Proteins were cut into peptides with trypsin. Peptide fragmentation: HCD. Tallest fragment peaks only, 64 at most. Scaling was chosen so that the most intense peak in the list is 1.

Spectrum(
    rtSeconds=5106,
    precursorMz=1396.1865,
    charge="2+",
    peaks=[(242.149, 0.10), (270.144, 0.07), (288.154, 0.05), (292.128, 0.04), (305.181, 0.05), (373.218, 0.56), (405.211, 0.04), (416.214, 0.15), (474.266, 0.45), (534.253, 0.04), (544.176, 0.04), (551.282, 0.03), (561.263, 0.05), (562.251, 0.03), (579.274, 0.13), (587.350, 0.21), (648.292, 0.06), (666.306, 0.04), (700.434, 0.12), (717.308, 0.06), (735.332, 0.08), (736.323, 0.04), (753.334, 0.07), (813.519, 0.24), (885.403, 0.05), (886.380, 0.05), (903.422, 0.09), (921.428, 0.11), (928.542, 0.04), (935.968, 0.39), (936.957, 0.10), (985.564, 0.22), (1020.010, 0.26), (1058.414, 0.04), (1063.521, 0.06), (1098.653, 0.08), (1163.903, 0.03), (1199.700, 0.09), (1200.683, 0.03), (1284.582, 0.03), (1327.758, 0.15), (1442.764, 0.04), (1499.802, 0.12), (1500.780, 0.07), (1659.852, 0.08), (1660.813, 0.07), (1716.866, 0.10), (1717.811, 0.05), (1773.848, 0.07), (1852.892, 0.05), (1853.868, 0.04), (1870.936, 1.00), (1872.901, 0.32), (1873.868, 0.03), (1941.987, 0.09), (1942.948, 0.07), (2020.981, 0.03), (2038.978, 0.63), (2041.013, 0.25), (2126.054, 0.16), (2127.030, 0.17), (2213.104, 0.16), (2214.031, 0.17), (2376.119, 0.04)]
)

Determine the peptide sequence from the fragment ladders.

The neutral mass is 2790.358 Da for the 2+ precursor at m/z 1396.1865.

Reading from the C-terminal end, the y series starts at water plus a proton (19.018):
y 373.218: +354.200 = a gap that this step does not resolve
y 474.266: +101.048 = T
y 587.350: +113.084 = L/I
y 700.434: +113.084 = L/I
y 813.519: +113.085 = L/I
y 928.542: +115.023 = D
y 985.564: +57.022 = G
y 1098.653: +113.089 = L/I
y 1199.700: +101.047 = T
y 1327.758: +128.058 = Q
y 1499.802: +172.044 = a gap that may be D + G (this step gives no order)
y 1659.852: +160.050 = C(+57.02)
y 1716.866: +57.014 = G
y 1870.936: +154.070 = a gap that may be G + P (this step gives no order)
y 1941.987: +71.051 = A
y 2126.054: +184.067 = a gap that may be P + S (this step gives no order)
y 2213.104: +87.050 = S
Intact peptide (MH+) less the final y ion: 578.26 = a gap that this step does not resolve

Start at 1.007 (a proton) and follow the b series from the N-terminus:
b 288.154: +287.147 = a gap that may be M + R, or T + W (this step gives no order)
b 416.214: +128.060 = Q
b 579.274: +163.060 = Y
b 666.306: +87.032 = S
b 753.334: +87.028 = S
b 921.428: +168.094 = a gap that may be A + P (this step gives no order)

b 753.334 plus y 1941.987 differs from the neutral mass plus two protons by 97.05 = P

From these steps alone: (287.147 Da)QYSSPA(154.070 Da)GC(+57.02)(172.044 Da)QTLGDLLLT(354.200 Da). Mass does not tell L from I, so L stands for either.

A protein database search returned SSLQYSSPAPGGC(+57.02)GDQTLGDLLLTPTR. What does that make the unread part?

287.147 = SSL (calculated 287.148)
154.070 = PG (calculated 154.074)
172.044 = GD (calculated 172.048)
354.200 = PTR (calculated 354.202)
Calculated mass 2790.349 Da; observed 2790.358 Da.

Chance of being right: 99%
Annotation:
242.149  int LQ
270.144  b(3)-18
288.154  b(3)
292.128  int QY
373.218  y(3)
405.211  int LQY
416.214  b(4)
474.266  y(4)
551.282  a(5)
561.263  b(5)-18
562.251  b(5)-17
579.274  b(5)
587.350  y(5)
648.292  b(6)-18
666.306  b(6)
700.434  y(6)
735.332  b(7)-18
736.323  b(7)-17
753.334  b(7)
813.519  y(7)
903.422  b(9)-18
921.428  b(9)
928.542  y(8)
935.968  y(18)^2+
985.564  y(9)
1020.010  y(20)^2+
1063.521  y(21)^2+
1098.653  y(10)
1199.700  y(11)
1327.758  y(12)
1442.764  y(13)
1499.802  y(14)
1659.852  y(15)
1716.866  y(16)
1773.848  y(17)
1852.892  y(18)-18
1870.936  y(18)
1941.987  y(19)
2020.981  y(20)-18
2126.054  y(21)
2213.104  y(22)
2376.119  y(23)